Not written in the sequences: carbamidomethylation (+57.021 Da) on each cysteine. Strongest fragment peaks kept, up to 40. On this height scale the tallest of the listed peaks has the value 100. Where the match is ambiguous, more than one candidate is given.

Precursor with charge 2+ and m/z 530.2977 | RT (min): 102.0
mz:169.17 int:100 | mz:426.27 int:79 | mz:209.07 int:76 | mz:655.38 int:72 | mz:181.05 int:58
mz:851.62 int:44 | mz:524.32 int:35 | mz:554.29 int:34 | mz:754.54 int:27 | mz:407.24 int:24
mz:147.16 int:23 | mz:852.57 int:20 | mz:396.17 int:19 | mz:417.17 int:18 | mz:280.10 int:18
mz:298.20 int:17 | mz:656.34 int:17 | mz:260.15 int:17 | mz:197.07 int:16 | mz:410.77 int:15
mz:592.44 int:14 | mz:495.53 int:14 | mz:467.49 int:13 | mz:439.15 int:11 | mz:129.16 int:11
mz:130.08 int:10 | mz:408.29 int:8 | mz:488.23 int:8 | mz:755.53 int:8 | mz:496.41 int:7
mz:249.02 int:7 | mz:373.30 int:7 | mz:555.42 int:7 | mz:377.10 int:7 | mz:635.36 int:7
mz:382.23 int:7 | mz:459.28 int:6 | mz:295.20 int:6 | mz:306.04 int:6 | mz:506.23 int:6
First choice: (-17.03)-QPPVTFFLK [secure]
Modified residues: cyclisation to pyroglutamate on the N-terminus | Chemical formula: C54H78N10O12 | Intensity explained: 61% | Cleavages seen: 7 of 8 | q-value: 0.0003 | Organism: Methylorubrum extorquens | Measured neutral mass: 1058.581 Da | Residues the ladder does not order: Q1-P2
Fragment assignments:
ion	m/z
y1-H2O	129.16
y1	147.16
a2	181.05
b2	209.07
y2	260.15
b3	306.04
y3	407.24
y3 isotope	408.29
y7++	426.27
b5-H2O	488.23
b5	506.23
y4	554.29
y4 isotope	555.42
b6-H2O	635.36
y5	655.38
y5 isotope	656.34
y6	754.54
y6 isotope	755.53
y7	851.62
y7 isotope	852.57

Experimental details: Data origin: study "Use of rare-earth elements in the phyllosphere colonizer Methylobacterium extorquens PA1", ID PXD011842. This sample is of Methylorubrum extorquens PA1 origin. The sample: strain: PA1; material: bacterial cells. Protease: trypsin. Run on Orbitrap Fusion, fragmented with HCD. Expect fragment mass errors of up to 0.5 m/z.